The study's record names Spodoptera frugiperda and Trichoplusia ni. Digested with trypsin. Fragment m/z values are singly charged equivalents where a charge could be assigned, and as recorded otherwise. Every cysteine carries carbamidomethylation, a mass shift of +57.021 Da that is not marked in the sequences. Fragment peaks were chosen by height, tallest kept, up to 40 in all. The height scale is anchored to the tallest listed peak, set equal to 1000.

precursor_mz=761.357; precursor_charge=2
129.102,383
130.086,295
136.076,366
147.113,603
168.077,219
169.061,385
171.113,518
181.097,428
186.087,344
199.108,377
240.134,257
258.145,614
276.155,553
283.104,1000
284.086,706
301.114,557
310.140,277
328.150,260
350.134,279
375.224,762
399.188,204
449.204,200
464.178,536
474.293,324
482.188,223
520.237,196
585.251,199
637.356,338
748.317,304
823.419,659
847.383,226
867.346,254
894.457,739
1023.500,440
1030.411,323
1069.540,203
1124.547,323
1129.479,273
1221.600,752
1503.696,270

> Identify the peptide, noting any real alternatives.
QGDPTEAGEYVVEK
ID confidence: very strong, 99%

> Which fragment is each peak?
[(129.102, "y1-H2O"), (130.086, "y1-NH3"), (136.076, "imm(Y)"), (147.113, "y1"), (168.077, "b2-H2O"), (169.061, "b2-NH3"), (171.113, "PT-CO internal"), (181.097, "PT-H2O internal"), (186.087, "b2"), (199.108, "PT internal"), (258.145, "y2-H2O"), (276.155, "y2"), (283.104, "b3-H2O"), (284.086, "b3-NH3"), (301.114, "b3"), (310.140, "PTE-H2O internal"), (328.150, "PTE internal"), (350.134, "GEY internal"), (375.224, "y3"), (399.188, "PTEA internal"), (449.204, "GEYV internal"), (474.293, "y4"), (482.188, "b5-NH3"), (585.251, "PTEAGE internal"), (637.356, "y5"), (823.419, "y7"), (867.346, "b9-H2O"), (894.457, "y8"), (1023.500, "y9"), (1030.411, "b10-H2O"), (1124.547, "y10"), (1129.479, "b11-H2O"), (1221.600, "y11")]

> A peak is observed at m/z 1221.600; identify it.
m/z 1221.600 is assigned as y11, that is, the last 11 residues (PTEAGEYVVEK), charge 1+.

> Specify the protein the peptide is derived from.
SFRICE_003559 (SFRICE_003559, A0A2H1VRT1, Spodoptera frugiperda), residues 261 to 274; number of other genes with the same peptide: 1.

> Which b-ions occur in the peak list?
b2 and b3.